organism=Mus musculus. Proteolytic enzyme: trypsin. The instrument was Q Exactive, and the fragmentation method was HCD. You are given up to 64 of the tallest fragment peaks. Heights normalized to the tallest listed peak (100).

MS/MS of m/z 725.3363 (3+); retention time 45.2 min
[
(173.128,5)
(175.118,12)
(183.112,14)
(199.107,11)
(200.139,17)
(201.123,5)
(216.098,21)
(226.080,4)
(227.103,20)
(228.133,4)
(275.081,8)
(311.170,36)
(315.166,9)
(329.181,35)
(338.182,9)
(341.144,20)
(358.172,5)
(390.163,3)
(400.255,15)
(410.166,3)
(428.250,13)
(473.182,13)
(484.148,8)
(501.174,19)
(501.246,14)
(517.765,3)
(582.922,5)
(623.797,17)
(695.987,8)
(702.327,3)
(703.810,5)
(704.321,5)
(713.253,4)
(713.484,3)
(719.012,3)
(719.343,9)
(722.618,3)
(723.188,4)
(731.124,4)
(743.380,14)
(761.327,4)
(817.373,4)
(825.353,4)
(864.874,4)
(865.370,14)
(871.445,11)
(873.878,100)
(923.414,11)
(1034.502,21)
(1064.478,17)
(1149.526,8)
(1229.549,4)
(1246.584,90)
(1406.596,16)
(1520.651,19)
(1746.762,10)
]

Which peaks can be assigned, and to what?
175.118: y1+, 338.182: y2+, 501.246: y3+, 743.380: y4+, 871.445: y5+, 1034.502: y6+, 1149.526: y7+, 1246.584: y8+, 623.797: y8++, 703.810: y9++, 1520.651: y10+, 825.353: y11++, 1746.762: y12+, 873.878: y12++, 923.414: y13++, 201.123: b2+, 329.181: b3+, 428.250: b4+, 1229.549: y8-NH3+, 864.874: y12-H2O++, 865.370: y12-NH3++, 183.112: b2-H2O+, 311.170: b3-H2O+, 173.128: a2+, 400.255: a4+, 199.107: int PE-CO, 200.139: int QV-CO, 216.098: int SQ, 227.103: int PE, 228.133: int QV, 275.081: int NC[+57.0215], 315.166: int SQV, 341.144: int PEN, 501.174: int PENC[+57.0215], 713.253: int PENC[+57.0215]PD

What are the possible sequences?
- LSQVPENC[+57.0215]PDYQK[+114.0429]YYR	0.99

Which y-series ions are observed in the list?
y1, y2, y3, y4, y5, y6, y7, y8, y9, y10, y11, y12 and y13.